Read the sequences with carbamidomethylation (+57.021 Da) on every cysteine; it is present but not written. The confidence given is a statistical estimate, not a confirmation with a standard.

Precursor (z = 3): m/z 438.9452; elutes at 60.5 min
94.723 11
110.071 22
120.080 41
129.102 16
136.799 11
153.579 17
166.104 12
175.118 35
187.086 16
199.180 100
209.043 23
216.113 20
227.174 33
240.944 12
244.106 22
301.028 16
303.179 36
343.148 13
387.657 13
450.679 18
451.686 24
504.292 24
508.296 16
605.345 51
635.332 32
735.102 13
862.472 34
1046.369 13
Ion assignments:
ion	m/z
y1 +R	175.12
y4 +PHV	508.30
y5 +P	605.35
y5²⁺	303.18
y8 +SGL	862.47
b2 +LI	227.17
a2	199.18
immonium H	110.07
Candidate peptides:
#1 LILISGLPPHVR (90%)
Formula: C62H107N17O14 | Calculated mass: 1313.8183 Da | Error: -3.5 ppm | Protein match: Putative 2-hydroxy-6-ketonona-2,4-dienedioate hydrolase (NITMOv2_1094, A0A0K2G9B0) | Stretches of unproven order: S5-L7, P9-V11

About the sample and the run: Taxonomy: Nitrospira moscoviensis. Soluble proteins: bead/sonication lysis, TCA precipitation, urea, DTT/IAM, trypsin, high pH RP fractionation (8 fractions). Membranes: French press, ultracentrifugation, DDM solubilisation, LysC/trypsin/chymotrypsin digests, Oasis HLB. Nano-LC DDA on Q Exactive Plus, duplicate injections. The sample: run type: fraction series; strain: M-1; genome: NZ_CP011801.1; material: cells; medium: NOB mineral salts medium with nitrite; setting: membrane bioreactor, steady state; extract: soluble protein fraction, high pH reversed-phase fractionated; fraction: high pH fraction 8. Proteins were proteolysed with trypsin.